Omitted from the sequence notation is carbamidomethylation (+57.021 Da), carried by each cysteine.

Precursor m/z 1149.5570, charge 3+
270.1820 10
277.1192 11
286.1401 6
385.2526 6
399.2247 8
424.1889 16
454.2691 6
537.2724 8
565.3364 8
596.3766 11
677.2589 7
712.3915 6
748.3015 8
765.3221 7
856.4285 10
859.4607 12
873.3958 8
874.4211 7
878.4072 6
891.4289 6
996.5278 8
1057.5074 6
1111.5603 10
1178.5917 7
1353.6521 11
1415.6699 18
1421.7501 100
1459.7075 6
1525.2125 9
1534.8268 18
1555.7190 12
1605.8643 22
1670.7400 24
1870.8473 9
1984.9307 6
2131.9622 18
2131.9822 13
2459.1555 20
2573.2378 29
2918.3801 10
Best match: LGVEMSGSIITNIFNTVDSDNQDHFFSAFLK
Reliability: 99%
Chemical formula: C154H232N38O50S
Monoisotopic mass: 3445.6500 Da
Precursor error: -0.2 ppm
Explained intensity: 40%
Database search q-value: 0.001
Source protein: Apolipoprotein Bb, tandem duplicate 1 isoform X1 (apobb.1, A0A8M2B7H0)
Order not fixed by the main ion series: L1-V3, M5-S6, G7-I9, I10-I13, T16-V17, S19-D20, N21-Q22, S27-K31
Marked peaks: 565.3364 y5, 712.3915 y6, 859.4607 y7, 996.5278 y8, 1111.5603 y9, 1353.6521 y11, 1555.7190 y13, 1670.7400 y14, 1870.8473 y16, 1984.9307 y17, 2131.9622 y18, 2573.2378 y22, 1415.6699 y25++, 270.1820 b3, 399.2247 b4, 874.4211 b9, 856.4285 b9-H2O, 286.1401 GVE internal

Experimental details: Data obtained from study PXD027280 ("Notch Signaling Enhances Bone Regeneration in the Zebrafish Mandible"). The specimen is from Danio rerio. The study asks how Notch signaling affects bone regeneration after mandibular injury in zebrafish, using pharmacological Notch inhibition and conditional transgenic Notch stimulation. Proteomics of the regenerating mandible tissue was used to examine how Notch shapes the metabolic landscape of the callus. Sample details: material: regenerating mandible tissue. Proteins were cut into peptides with trypsin. Tandem mass spectra were obtained on Q Exactive HF. These are deconvoluted peaks, so an ion of higher charge, the precursor included, can appear at its 1+ m/z.